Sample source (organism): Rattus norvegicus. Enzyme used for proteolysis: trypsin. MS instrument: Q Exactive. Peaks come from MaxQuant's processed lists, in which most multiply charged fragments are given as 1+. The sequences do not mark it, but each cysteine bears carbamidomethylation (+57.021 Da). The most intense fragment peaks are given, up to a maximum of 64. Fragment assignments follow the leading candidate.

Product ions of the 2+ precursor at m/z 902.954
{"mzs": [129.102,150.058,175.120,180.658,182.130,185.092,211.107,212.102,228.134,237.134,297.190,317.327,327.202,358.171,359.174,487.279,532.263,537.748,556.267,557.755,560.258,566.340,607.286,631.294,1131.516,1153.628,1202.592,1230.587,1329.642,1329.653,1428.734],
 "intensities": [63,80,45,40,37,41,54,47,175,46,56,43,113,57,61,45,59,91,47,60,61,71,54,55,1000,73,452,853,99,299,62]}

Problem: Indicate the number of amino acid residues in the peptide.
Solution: The peptide has 17 residues.

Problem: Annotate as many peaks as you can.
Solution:
mz,ion
150.058,y1
228.134,int LN
237.134,b2
327.202,int VVQ
359.174,y3-18
532.263,a5
537.748,b10^2
560.258,b5
607.286,b12-17^2
631.294,b6
1131.516,b11
1202.592,a12
1230.587,b12
1329.653,b13

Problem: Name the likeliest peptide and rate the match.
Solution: HVDAHATLNDGVVVQVM - 99%

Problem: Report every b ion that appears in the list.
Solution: b2, b5, b6, b10, b11, b12 and b13.

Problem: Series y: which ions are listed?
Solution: y1.

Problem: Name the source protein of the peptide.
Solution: Ras GTPase-activating protein-binding protein 1 (G3bp1, D3ZYS7), residues 79 to 95.